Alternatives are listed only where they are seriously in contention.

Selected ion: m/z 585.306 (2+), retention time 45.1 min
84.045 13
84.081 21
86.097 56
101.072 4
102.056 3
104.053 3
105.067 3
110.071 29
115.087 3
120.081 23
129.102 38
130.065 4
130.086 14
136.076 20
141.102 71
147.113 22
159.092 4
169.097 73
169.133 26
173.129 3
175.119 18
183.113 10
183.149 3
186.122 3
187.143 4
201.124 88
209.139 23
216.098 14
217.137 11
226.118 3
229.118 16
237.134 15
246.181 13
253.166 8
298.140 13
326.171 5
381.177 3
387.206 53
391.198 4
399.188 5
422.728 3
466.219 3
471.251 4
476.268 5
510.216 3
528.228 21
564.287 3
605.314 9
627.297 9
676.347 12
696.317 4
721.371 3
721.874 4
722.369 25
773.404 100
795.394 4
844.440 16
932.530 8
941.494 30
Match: DLPAPAETEVK
Conf.: 99%
Theoretical neutral mass: 1168.5976 Da
Matched intensity: 71%
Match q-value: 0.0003
Protein match: UTP--glucose-1-phosphate uridylyltransferase (DPMN_088447, A0A9D4QXW2)
Position in protein: 92-102
Measured neutral mass: 1168.597 Da
Stretches of unproven order: D1-L2
Labelled peaks: 147.11 -> y1, 246.18 -> y2, 476.27 -> y4, 605.31 -> y5, 676.35 -> y6, 773.40 -> y7, 387.21 -> y7++, 844.44 -> y8, 422.73 -> y8++, 941.49 -> y9, 471.25 -> y9++, 229.12 -> b2, 326.17 -> b3, 795.39 -> b8, 129.10 -> y1-H2O, 130.09 -> y1-NH3, 201.12 -> a2, 141.10 -> int PA-CO, 169.10 -> int PA, 298.14 -> int PAE, 399.19 -> int PAET, 528.23 -> int PAETE, 627.30 -> int PAETEV, 84.05 -> imm(E-H2O), 84.08 -> imm(K-NH3), 86.10 -> imm(L/I), 102.06 -> imm(E)

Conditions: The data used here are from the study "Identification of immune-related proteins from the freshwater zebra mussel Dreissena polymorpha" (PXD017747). The sample originates from Dreissena polymorpha. The digest was prepared with trypsin. MS used: Q Exactive HF.